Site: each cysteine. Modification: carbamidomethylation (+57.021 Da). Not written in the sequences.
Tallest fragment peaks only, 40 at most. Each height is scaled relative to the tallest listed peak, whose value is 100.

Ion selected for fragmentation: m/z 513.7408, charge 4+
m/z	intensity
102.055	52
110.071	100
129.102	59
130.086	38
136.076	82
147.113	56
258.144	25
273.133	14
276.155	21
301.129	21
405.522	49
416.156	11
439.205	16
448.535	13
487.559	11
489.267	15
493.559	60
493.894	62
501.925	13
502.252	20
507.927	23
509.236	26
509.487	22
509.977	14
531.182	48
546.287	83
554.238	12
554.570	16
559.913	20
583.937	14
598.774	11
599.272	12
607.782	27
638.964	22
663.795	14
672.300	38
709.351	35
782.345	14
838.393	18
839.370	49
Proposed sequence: HYDDQGRKVDEYGNVEK (0.99)
Monoisotopic mass: 2050.9344 Da; Bonds covered: 11 of 16; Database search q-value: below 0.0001; Precursor neutral mass: 2050.934 Da
Identified fragments: 110.07: Imm-H; 546.29: y5; 136.08: Imm-Y; 129.10: y1-H2O; 147.11: y1; 102.06: Imm-E; 839.37: b14++; 405.52: b10+++; 531.18: b4; 672.30: b11++; 130.09: y1-NH3; 709.35: y6; 607.78: b10++; 509.24: p-H2O++++; 258.14: y2-H2O; 507.93: y13+++; 638.96: y16+++; 509.49: p-NH3++++; 276.16: y2; 301.13: b2; 559.91: b14+++; 838.39: y7; 489.27: y4; 273.13: a2; 782.35: b13++; 663.80: b11-NH3++; 448.54: b11+++; 599.27: b10-NH3++; 416.16: b3; 598.77: b10-H2O++

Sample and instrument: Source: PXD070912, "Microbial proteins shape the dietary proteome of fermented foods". Experimental condition: material: tempeh; extract: SDS lysate, S-Trap tryptic peptides. For digestion, trypsin was used. Measured on Orbitrap Exploris 480 (HCD).